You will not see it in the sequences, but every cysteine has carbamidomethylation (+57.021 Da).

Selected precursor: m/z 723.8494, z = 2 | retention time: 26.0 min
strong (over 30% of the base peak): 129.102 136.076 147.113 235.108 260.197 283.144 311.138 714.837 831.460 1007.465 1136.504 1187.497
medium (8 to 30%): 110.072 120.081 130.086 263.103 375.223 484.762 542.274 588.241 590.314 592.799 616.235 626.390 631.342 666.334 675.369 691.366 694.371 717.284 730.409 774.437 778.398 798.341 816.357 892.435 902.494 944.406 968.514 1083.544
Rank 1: DFTDHTVQQDLK [near certain]
Theoretical neutral mass: 1445.6787 Da
Precursor error: +3.9 ppm
Share of listed intensity explained: 63%
Bonds covered: 11 of 11
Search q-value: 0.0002
Protein match: Endoplasmic reticulum chaperone BIP (PSYICH_LOCUS7878, A0A9P0CZ49)
Organism: Psylliodes chrysocephalus
Order not shown by the fragments: none
Labelled peaks:
- 110.072: immonium H
- 120.081: immonium F
- 129.102: y1-H2O
- 130.086: y1-NH3
- 147.113: y1
- 235.108: a2
- 260.197: y2
- 263.103: b2
- 375.223: y3
- 484.762: y8++
- 542.274: y9++
- 588.241: a5
- 592.799: y10++
- 616.235: b5
- 631.342: y5
- 666.334: y11++
- 714.837: precursor-H2O++
- 717.284: b6
- 730.409: y6
- 798.341: b7-H2O
- 816.357: b7
- 831.460: y7
- 944.406: b8
- 968.514: y8
- 1083.544: y9
- 1187.497: b10

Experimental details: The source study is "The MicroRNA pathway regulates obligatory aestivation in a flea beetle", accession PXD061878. Species: Psylliodes chrysocephalus. The sample: material: whole body, adult females (pool of 4). The protease here was trypsin. Instrument: Q Exactive; fragmentation: HCD.